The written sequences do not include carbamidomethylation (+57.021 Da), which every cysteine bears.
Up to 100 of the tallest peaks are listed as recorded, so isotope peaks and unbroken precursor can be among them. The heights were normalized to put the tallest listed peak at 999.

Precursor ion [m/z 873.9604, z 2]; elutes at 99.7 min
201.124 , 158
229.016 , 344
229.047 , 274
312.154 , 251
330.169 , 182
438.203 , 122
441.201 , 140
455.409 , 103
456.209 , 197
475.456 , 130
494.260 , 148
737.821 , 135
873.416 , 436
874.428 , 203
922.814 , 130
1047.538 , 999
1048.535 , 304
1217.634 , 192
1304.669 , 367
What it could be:
#1 LSEISGIPLDDIEFAK [90%]
Elemental formula: C79H127N17O27
Explained intensity: 57%
Bonds covered: 6 of 15
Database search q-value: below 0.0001
Protein match: Ubiquitin carboxyl-terminal hydrolase 47 (USP47, Q96K76)
Organism: Homo sapiens
Neutral mass: 1745.906 Da
Residues the ladder does not order: L1-S2, G6-I7, P8-I12, E13-K16
Matched peaks:
| m/z | ion |
|---|---|
| 201.124 | b2 |
| 312.154 | b3-H2O |
| 330.169 | b3 |
| 441.201 | internal PLDD |
| 494.260 | y4 |
| 1047.538 | y9 |
| 1048.535 | y9 isotope |
| 1217.634 | y11 |
| 1304.669 | y12 |

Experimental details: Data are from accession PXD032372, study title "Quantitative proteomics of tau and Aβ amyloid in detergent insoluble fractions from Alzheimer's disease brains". The sample was sourced from Homo sapiens. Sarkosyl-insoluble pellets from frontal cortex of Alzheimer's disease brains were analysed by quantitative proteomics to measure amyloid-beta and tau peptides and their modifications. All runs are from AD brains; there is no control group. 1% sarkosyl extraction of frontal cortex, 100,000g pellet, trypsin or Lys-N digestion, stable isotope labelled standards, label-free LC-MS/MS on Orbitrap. Sample conditions: material: frontal cortex; clinical group: Alzheimer's disease. Proteins were cut into peptides with trypsin. Spectra were acquired by HCD fragmentation; the instrument was Orbitrap Eclipse.